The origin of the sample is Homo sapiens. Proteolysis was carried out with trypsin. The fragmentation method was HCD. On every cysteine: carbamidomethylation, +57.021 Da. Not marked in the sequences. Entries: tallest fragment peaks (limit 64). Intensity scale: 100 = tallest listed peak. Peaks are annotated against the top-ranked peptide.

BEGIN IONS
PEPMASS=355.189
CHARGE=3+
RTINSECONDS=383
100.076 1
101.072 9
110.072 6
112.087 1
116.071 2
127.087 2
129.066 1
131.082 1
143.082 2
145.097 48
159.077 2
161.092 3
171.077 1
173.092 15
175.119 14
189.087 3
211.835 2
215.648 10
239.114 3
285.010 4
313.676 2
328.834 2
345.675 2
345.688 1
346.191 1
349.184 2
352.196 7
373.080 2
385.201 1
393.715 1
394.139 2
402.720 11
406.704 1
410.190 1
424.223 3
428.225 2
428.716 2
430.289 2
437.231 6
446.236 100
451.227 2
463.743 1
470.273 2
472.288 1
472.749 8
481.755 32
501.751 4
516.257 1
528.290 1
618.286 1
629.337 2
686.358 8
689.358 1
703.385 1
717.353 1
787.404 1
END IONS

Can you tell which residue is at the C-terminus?
Arginine, symbol R.

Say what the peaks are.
[(446.236, "y8^2"), (145.097, "a2"), (481.755, "y9^2"), (173.092, "b2"), (175.119, "y1"), (402.720, "y7^2"), (215.648, "y3^2"), (686.358, "y6-NH3"), (472.749, "y9-H2O^2"), (352.196, "y6^2"), (437.231, "y8-H2O^2"), (161.092, "internal-ST-CO"), (189.087, "internal-ST"), (349.184, "parent-H2O^3"), (430.289, "y3"), (629.337, "y5-NH3"), (159.077, "internal-AS"), (131.082, "internal-AS-CO"), (703.385, "y6"), (528.290, "y4-NH3"), (393.715, "y7-H2O^2"), (112.087, "imm. R-NH3"), (787.404, "y7-NH3"), (171.077, "internal-ST-H2O")]

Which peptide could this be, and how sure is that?
#1 TASTGTDRVR (99%)